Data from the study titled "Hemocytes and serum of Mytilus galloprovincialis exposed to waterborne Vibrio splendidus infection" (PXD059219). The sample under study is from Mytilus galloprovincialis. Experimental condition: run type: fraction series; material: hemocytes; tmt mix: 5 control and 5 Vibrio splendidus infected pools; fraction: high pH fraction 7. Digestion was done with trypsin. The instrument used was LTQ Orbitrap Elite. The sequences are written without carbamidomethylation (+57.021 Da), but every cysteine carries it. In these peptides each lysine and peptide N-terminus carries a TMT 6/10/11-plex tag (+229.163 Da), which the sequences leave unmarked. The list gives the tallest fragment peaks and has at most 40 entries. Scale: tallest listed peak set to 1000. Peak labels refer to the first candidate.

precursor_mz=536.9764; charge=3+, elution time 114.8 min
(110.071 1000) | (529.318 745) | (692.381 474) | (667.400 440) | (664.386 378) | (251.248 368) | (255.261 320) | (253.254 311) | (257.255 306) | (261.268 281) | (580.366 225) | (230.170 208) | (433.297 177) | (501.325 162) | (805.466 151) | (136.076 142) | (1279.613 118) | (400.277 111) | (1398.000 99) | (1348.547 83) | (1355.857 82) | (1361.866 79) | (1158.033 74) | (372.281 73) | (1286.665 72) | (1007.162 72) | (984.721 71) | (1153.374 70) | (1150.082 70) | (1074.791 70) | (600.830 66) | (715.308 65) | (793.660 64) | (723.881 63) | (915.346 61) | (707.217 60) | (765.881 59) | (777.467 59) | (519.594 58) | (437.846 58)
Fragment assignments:
- 433.297: y2 +GK
- 580.366: y3 +F
- 667.400: y4 +S
- 400.277: b2 +GL
- 529.318: b3 +E
- 692.381: b4 +Y
- 805.466: b5 +L
- 372.281: a2
- 501.325: a3
- 664.386: a4
- 777.467: a5
- 110.071: H immonium
- 136.076: Y immonium
- 230.170: cleaved tag
Best match: GLEYLHSFGK, almost certain
Mods: only the fixed ones
Precursor error: -0.2 ppm
Intensity explained: 58%
Backbone bonds with an ion: 7 of 9
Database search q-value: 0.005
Protein match: non-specific serine/threonine protein kinase (MGAL_10B023777, A0A8B6HGB4)
Species: Mytilus galloprovincialis
Precursor neutral mass: 1607.907 Da
Order not fixed by the main ion series: G1-L2, G9-K10